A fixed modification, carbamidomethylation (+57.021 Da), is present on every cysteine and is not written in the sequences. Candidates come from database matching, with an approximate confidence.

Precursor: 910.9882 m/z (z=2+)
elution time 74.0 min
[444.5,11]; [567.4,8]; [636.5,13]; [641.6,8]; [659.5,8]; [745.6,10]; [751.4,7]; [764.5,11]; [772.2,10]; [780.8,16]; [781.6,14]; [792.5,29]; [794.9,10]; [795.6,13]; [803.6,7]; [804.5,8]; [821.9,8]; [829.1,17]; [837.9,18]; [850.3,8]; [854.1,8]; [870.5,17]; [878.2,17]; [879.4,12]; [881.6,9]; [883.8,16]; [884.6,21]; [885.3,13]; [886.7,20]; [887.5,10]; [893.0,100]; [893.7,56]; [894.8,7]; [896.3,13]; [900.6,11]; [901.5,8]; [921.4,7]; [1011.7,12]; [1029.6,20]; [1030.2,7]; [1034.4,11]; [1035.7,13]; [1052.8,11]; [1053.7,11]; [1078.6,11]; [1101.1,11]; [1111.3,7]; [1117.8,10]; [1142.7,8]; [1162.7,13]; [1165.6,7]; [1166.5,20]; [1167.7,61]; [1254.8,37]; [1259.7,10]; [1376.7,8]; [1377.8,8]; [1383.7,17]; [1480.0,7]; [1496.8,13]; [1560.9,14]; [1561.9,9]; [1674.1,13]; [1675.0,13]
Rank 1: NVQALEIELQSQLALK and an aluminium ion in place of three protons (+23.958 Da), position not fixed by the fragments, probability 90%
Species: Homo sapiens
Measured neutral mass: 1819.962 Da
Fragment matches: y4 at 444.5, y6 at 659.5, y8 at 900.6, y9 at 1029.6, y10 at 1142.7, y13 at 1480.0, y14++ at 804.5, y15++ at 854.1, b7 at 792.5, b8 at 921.4, b9 at 1034.4, b10 at 1162.7, y9-H2O at 1011.7, a7 at 764.5, y8 13C at 901.5

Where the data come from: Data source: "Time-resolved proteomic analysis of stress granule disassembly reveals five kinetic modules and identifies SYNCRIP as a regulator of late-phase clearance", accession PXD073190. Organism of origin: Homo sapiens. Recorded for this sample: strain: HEK293T; material: stress granule cores (cells); genotype: Halo-FLAG-G3BP1 expression; treatment: sodium arsenite stress then recovery, VL1 UV crosslinking; dose: 300 µM arsenite, 30 min; extract: anti-FLAG immunoprecipitation of G3BP1-proximal proteins. The protease used was trypsin. Mass spectrometer: LTQ Orbitrap. Fragmentation method: CID. Fragments were measured at unit resolution, so match them within 0.5 m/z.